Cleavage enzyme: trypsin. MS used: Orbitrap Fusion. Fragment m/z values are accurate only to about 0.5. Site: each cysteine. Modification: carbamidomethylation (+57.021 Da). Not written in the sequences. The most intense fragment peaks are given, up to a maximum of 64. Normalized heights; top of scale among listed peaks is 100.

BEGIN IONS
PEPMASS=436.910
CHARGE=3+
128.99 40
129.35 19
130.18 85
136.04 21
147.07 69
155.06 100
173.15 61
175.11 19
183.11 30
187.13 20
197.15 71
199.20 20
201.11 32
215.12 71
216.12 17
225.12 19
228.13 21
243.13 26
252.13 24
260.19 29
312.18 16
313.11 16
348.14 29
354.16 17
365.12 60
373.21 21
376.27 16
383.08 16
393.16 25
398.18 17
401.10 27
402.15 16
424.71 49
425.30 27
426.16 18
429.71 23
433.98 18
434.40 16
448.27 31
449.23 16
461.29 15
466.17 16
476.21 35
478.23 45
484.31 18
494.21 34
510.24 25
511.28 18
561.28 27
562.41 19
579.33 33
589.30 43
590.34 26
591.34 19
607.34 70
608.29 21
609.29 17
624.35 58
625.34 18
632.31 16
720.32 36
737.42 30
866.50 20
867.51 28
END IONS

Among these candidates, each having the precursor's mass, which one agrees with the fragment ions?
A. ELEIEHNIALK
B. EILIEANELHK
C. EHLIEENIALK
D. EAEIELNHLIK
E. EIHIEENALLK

Chosen: D (EAEIELNHLIK). Matched ions (b and y): 7 for A, 4 for B, 5 for C, 13 for D and 8 for E.

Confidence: 99%
Interpreted peaks: 128.99 [y1-H2O], 147.07 [y1], 173.15 [a2], 187.13 [y3^2], 201.11 [b2], 243.13 [y2-NH3], 260.19 [y2], 373.21 [y3], 433.98 [y7^2], 510.24 [y4], 624.35 [y5], 625.34 [y5+i], 737.42 [y6], 866.50 [y7]